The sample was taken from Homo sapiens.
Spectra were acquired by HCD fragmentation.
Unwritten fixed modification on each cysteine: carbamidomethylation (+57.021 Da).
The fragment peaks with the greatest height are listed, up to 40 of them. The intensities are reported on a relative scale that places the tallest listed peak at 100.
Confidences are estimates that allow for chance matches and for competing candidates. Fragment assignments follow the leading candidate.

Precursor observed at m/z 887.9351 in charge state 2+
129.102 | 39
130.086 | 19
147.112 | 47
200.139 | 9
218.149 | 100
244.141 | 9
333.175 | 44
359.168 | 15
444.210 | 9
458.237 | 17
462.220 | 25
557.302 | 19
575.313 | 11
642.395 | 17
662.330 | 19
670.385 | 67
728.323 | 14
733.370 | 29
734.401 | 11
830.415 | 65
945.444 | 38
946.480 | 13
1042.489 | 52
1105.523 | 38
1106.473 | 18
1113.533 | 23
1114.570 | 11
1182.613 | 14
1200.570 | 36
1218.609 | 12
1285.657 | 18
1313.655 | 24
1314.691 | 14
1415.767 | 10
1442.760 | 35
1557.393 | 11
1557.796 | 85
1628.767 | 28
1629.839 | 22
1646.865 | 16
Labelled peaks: 147.112 = y1, 218.149 = y2, 333.175 = y3, 462.220 = y4, 575.313 = y5, 662.330 = y6, 733.370 = y7, 945.444 = y9, 244.141 = b2, 359.168 = b3, 458.237 = b4, 557.302 = b5, 670.385 = b6, 830.415 = b7, 1042.489 = b9, 1113.533 = b10, 1200.570 = b11, 1313.655 = b12, 1628.767 = b15, 129.102 = y1-H2O, 130.086 = y1-NH3, 200.139 = y2-H2O, 444.210 = y4-H2O, 642.395 = a6, 1285.657 = a12
Peptide: SRDVVICPDASLEDAK (0.99)
Molecular formula: C73H123N21O28S | Calculated monoisotopic mass: 1773.8567 Da | Mass error: -0.6 ppm | Share of listed intensity explained: 71% | Source protein: Parkinson disease protein 7 (PARK7, Q99497) | Protein positions: 47-62 | Residues whose order the peaks leave open: S1-R2, P8-D9